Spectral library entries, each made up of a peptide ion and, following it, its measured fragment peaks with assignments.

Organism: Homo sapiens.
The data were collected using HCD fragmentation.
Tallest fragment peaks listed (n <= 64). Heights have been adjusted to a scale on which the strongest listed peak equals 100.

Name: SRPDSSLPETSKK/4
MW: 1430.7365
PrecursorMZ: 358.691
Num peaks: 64
129.103 24 y1-H2O
130.087 7 y1-NH3
138.067 2
147.114 10 y1
173.129 16 int SL-CO
185.093 4 int PD-CO
192.622 2
199.109 14
201.125 2 int SL
209.105 3
213.088 10 int PD
216.135 8 int SK
227.115 22 b2-NH3
230.467 6 y6 3+
232.148 2 y4 2+
244.142 17 b2
253.142 4
258.134 2
272.128 3 b5 2+
275.209 3 y2
282.109 2 int PDS-H2O
283.639 3
284.130 3
292.645 3
293.137 3
297.636 5
300.120 4 int PDS
306.642 5 b6-H2O 2+
317.183 3 int TSK
327.187 6
328.152 4 int PET
329.131 3
331.177 4
336.191 18 y6-H2O 2+
340.182 7
345.197 100 y6 2+
349.687 2
354.181 2
362.240 5 y3
369.142 2
384.238 2
401.739 6 y7 2+
415.182 3 int PETS
445.282 3 y4-H2O
456.222 29 b4
463.290 24 y4
500.240 2 int PDSSL
515.259 2
525.244 12 b5-H2O
543.262 15
556.314 2
561.291 7
574.323 8 y5-H2O
582.269 2
584.282 4
592.333 21 y5
594.263 6
600.277 3
602.293 8 a6
612.277 35 b6-H2O
630.287 38 b6
671.380 2 y6-H2O
689.386 30 y6
743.374 2 b7
Posterior probability: 0.99

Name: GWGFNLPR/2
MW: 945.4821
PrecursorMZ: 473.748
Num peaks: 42
111.476 4
120.074 2
120.081 18 immonium F
123.055 2
128.423 2
129.102 2
130.065 11
132.081 41
132.089 3
140.082 2
159.092 3 immonium W
162.807 2
163.083 2
170.060 4
171.092 3
175.119 6 y1
177.102 4
184.071 5
187.086 31
198.103 2
199.086 5
216.113 55 a2
216.132 5
221.053 2
226.097 3 b2-H2O
227.081 5
244.107 29 b2
255.144 13 y2-NH3
256.108 5
272.172 22 y2
301.131 3 b3
319.140 3 int GFN
370.994 4
385.256 4 y3
408.244 3
444.576 3
464.954 6
482.271 4 y4-NH3
499.298 22 y4
529.626 3
646.366 14 y5
703.388 100 y6
Posterior probability: 0.99